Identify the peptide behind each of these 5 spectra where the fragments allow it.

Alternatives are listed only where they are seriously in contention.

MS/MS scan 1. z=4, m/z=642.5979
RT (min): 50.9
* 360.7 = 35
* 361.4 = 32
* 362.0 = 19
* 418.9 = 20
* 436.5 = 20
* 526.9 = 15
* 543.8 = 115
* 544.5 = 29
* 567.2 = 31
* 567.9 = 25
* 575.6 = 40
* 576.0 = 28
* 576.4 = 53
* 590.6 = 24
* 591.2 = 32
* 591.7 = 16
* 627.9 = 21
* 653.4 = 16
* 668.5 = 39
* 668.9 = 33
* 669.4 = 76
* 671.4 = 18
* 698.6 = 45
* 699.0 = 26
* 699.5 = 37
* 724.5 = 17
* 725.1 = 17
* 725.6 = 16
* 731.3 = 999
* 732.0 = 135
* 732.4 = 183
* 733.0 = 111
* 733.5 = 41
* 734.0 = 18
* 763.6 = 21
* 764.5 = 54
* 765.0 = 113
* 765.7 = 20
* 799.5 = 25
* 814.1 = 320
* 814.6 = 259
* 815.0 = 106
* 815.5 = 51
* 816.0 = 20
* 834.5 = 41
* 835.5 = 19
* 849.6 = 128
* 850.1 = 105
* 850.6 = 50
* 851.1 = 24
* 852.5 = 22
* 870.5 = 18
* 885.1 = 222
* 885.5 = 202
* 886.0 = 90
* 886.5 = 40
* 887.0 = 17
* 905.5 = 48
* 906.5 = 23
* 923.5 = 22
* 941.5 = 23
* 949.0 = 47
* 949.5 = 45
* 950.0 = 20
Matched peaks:
814.1  y15(2+)
885.1  y17(2+)
849.6  y16(2+)
575.6  y12(2+)
668.5  y13(2+)
799.5  b7
941.5  b9
923.5  b9-H2O
Best hit: EFTPPVQAAYQK[+58.0055]VVAGVANALAHK, probability 0.30

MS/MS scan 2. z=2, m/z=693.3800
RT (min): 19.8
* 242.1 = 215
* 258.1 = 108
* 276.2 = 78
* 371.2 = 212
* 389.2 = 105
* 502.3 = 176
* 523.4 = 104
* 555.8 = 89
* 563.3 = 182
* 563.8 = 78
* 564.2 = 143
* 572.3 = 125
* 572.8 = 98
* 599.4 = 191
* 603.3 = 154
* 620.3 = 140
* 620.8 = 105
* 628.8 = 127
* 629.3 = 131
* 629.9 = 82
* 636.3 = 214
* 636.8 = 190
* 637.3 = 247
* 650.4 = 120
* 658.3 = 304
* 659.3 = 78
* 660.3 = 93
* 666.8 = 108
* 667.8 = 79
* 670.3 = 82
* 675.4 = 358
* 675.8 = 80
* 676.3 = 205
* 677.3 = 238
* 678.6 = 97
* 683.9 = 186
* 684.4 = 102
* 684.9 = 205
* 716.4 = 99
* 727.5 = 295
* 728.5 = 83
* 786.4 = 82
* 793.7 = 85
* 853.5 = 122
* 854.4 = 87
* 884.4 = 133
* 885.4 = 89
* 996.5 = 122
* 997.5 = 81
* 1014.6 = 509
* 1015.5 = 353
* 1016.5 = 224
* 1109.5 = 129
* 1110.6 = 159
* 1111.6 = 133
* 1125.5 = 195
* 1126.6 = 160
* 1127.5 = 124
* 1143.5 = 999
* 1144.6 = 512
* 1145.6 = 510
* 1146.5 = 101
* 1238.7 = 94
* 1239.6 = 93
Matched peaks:
658.3  y6
727.5  b6
371.2  y4-NH3
599.4  b5
683.9  precursor-H2O(2+)
502.3  y5
1110.6  b9
1111.6  b9 13C
996.5  y9-NH3
258.1  y3-NH3
1238.7  b11
728.5  b6 13C
786.4  y7
563.8  y10(2+)
659.3  y6 13C
Best hit: EEINLQRNIAGK with an M+1 precursor, probability 0.50; else EEIN[+0.9840]LQRNIAGK, probability 0.40
Either deamidation, or the instrument picked a heavier isotope.

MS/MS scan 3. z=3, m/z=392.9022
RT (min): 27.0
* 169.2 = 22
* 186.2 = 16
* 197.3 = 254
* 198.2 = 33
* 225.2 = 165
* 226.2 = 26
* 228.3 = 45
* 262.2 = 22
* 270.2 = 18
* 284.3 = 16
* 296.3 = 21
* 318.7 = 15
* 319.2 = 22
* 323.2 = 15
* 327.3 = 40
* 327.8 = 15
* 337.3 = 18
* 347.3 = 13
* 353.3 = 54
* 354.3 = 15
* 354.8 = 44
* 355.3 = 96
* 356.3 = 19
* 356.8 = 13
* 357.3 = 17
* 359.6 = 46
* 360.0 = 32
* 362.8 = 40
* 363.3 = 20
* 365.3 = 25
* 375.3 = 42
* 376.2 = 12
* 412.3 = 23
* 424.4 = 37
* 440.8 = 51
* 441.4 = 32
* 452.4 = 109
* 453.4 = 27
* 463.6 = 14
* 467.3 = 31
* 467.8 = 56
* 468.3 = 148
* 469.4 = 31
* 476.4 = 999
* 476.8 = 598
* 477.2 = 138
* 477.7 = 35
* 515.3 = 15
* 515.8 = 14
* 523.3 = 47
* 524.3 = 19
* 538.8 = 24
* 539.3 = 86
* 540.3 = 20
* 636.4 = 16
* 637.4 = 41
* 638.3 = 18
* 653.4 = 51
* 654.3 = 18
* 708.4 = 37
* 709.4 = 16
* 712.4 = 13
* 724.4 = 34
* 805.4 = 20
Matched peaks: none
Best hit: unidentified

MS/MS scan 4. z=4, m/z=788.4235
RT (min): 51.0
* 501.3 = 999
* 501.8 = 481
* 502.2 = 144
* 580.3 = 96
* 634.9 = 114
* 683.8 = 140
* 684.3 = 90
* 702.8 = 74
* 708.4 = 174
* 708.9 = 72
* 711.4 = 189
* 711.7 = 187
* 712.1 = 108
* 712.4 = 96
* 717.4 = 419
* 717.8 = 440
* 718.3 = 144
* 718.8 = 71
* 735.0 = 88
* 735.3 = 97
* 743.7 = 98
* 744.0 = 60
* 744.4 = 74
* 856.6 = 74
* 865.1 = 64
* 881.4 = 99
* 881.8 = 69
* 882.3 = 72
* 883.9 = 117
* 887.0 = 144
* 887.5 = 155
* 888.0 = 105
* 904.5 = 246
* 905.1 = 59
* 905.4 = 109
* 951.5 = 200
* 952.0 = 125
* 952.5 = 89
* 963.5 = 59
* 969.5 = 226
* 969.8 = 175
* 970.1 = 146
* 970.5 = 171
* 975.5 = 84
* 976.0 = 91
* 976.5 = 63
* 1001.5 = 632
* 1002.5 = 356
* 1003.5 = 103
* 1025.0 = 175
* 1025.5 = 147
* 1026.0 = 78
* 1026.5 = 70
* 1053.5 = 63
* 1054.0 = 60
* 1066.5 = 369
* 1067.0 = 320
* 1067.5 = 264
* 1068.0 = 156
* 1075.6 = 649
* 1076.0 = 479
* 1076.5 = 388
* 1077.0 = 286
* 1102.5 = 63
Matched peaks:
501.3  y9(2+)
1075.6  b19(2+)
1001.5  y9
717.8  b19(3+) or y19-H2O(3+)
1002.5  y9 13C
904.5  y8
951.5  b17(2+)
1025.0  b18(2+)
708.4  y6
887.0  b16(2+)
580.3  y5
1102.5  y10
Best hit: LLGNVLVC[+71.0371]VLAHHFGKEFTPPVQAAYQK, probability 0.30

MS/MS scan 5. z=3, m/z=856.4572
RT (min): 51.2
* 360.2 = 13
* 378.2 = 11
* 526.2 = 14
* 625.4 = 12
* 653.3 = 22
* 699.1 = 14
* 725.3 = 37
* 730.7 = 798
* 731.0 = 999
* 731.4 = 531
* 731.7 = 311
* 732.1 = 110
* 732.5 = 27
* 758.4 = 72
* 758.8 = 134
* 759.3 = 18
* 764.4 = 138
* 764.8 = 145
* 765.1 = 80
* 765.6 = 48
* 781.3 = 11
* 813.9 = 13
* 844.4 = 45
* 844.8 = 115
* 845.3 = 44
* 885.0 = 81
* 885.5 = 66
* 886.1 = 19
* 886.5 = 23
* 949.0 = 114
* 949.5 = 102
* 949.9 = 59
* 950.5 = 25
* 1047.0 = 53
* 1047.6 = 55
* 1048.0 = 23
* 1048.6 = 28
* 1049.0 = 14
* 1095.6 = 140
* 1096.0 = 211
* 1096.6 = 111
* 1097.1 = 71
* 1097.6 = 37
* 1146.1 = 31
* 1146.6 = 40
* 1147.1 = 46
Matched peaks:
731.0  y21(3+)
1096.0  y21(2+)
764.8  y22(3+)
844.8  b15(2+)
949.0  y18(2+) or b18-H2O(2+)
885.0  y17(2+)
1047.0  y20(2+)
1146.1  y22(2+)
378.2  b3
Best hit: EFTPPVQAAYQK[+58.0055]VVAGVANALAHK, probability 0.35

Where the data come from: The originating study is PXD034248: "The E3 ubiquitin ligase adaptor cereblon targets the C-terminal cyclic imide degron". Sampled organism(s): Homo sapiens. The study asks whether C-terminal cyclic imides, formed by cyclization of glutamine or asparagine, act as degrons recognized by the thalidomide-binding domain of cereblon (CRBN). Proteomics covered immunoprecipitated proteins (TMT-labelled), a recombinant protein analysed by full scan, and ubiquitylation site identification. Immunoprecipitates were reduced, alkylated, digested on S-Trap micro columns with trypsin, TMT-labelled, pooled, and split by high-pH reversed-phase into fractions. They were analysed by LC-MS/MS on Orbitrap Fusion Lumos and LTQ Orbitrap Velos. Proteins were cut into peptides with trypsin. Fragmentation method: CID. Fragment m/z values are accurate only to about 0.5.